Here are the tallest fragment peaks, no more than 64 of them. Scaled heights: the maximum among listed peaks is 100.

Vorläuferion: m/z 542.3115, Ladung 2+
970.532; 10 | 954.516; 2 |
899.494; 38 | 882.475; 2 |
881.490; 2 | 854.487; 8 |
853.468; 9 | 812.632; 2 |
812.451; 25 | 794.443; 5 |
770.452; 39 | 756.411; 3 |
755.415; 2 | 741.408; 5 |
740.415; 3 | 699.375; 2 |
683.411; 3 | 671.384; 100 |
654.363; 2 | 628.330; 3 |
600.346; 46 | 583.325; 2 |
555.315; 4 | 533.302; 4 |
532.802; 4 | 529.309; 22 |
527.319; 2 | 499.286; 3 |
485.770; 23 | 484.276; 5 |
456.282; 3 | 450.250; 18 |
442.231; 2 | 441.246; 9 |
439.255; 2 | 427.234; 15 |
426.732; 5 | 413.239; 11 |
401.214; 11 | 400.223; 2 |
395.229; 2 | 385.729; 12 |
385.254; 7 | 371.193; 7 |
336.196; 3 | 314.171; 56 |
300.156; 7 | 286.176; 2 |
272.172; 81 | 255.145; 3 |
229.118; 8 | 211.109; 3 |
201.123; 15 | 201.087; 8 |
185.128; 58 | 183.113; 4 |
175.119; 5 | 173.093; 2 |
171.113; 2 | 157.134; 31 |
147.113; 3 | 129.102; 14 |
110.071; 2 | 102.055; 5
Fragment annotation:
mz,ion
175.119,y1
272.172,y2
401.214,y3
529.309,y4
600.346,y5
671.384,y6
336.196,y6(2+)
770.452,y7
385.729,y7(2+)
899.494,y8
450.250,y8(2+)
970.532,y9
485.770,y9(2+)
185.128,b2
314.171,b3
413.239,b4
484.276,b5
555.315,b6
683.411,b7
812.451,b8
255.145,y2-NH3
583.325,y5-NH3
654.363,y6-NH3
881.490,y8-H2O
882.475,y8-NH3
441.246,y8-H2O(2+)
395.229,b4-H2O
794.443,b8-H2O
157.134,a2
286.176,a3
456.282,a5
527.319,a6
533.302,precursor-H2O(2+)
171.113,internal VA
173.093,internal AE-CO
201.087,internal AE
201.123,internal EV-CO
211.109,internal EV-H2O
229.118,internal EV
300.156,internal AEV
371.193,internal AEVA
102.055,E immonium
Putative peptide: LAEVAAKEPR (prob. 0.99)
Chemical formula: C47H82N14O15 | Calculated monoisotopic mass: 1082.6084 Da | Mass error: +0.0 ppm | Explained intensity: 87% | Bond coverage: 9 of 9 | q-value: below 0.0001 | Neutral mass: 1082.608 Da

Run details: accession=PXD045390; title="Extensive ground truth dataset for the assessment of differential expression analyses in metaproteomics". Proteolysis: trypsin. The measurements used Orbitrap Exploris 480 as the mass spectrometer and HCD for fragmentation.